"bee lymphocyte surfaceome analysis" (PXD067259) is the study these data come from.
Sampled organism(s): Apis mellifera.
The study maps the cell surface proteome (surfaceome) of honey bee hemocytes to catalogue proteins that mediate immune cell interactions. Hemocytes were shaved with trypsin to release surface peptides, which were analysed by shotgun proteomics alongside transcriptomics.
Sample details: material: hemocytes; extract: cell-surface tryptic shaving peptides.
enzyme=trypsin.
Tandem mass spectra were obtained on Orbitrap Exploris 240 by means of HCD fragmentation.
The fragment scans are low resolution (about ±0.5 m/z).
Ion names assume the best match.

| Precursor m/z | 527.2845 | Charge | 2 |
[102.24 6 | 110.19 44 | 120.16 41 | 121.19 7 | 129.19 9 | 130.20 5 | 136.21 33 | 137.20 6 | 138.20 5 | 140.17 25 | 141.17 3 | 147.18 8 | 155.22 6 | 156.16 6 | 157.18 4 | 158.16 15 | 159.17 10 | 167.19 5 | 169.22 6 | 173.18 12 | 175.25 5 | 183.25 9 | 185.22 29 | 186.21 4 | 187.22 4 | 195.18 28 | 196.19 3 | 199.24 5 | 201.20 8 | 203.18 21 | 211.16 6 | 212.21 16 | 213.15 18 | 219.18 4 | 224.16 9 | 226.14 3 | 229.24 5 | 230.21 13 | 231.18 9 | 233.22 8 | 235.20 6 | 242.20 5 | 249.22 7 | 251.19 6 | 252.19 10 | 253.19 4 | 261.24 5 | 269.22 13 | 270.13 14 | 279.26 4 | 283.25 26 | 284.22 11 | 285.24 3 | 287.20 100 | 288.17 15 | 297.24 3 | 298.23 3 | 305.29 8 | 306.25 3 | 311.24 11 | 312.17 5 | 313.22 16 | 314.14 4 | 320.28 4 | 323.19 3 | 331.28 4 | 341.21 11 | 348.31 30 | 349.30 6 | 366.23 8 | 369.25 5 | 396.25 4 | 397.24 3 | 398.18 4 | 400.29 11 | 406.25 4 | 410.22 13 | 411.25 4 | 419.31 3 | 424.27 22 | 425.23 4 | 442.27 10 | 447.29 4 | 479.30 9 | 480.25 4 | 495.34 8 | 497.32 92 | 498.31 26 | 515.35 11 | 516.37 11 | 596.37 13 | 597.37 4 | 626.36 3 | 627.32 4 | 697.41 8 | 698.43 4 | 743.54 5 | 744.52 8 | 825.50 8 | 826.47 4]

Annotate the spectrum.
| m/z | ion |
|---|---|
| 129.19 | y1-H2O |
| 136.21 | imm(Y) |
| 147.18 | y1 |
| 230.21 | y2-H2O |
| 283.25 | a2 |
| 287.20 | y3-H2O |
| 305.29 | y3 |
| 311.24 | b2 |
| 400.29 | y4-H2O |
| 410.22 | b3 |
| 411.25 | b3 isotope |
| 515.35 | y5 |
| 626.36 | y6-H2O |
| 627.32 | y6-NH3 |
| 743.54 | y7 |

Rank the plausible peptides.
#1 FYVEPIGTK, 90%